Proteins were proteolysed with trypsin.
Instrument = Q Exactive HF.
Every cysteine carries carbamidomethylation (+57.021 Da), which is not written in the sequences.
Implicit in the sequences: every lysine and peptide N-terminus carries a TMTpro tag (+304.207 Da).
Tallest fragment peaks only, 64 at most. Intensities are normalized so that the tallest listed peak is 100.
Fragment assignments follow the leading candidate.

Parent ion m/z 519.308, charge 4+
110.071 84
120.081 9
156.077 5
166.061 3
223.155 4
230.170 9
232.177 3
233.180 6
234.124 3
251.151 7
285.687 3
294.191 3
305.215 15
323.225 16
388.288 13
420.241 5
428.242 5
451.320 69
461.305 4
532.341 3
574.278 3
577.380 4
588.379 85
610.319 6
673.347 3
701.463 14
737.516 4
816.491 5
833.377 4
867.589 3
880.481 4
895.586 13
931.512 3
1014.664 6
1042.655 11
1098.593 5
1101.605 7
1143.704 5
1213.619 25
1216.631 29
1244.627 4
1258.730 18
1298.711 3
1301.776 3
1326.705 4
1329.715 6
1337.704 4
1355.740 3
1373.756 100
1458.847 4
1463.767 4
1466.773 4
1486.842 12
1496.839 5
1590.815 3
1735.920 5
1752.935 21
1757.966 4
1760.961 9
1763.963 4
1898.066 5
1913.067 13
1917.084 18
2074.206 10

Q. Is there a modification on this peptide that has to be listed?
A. None.

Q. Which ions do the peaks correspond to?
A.
451.320 → y1
588.379 → y2
701.463 → y3
816.491 → y4
931.512 → y5
1337.704 → y9
737.516 → b1
895.586 → b3
1042.655 → b4
1143.704 → b5
1258.730 → b6
1373.756 → b7
1486.842 → b8
1355.740 → b7-H2O
867.589 → a3
1014.664 → a4
1458.847 → a8
2074.206 → prec
223.155 → internal LH-CO
251.151 → internal LH
110.071 → imm H
120.081 → imm F
305.215 → intact tag

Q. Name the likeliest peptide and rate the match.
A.
* KGTFTDDLHK | 99%

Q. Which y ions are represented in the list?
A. y1, y2, y3, y4, y5 and y9.

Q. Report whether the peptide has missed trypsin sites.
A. 1 missed: after K1.

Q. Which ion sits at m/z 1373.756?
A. The annotation at m/z 1373.756 is b7, which stands for the first 7 residues (KGTFTDD), charge 1+.

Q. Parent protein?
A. Serine/threonine-protein kinase WNK1 (Wnk1, Q9JIH7), residues 1987 to 1996; number of other genes with the same peptide: 3.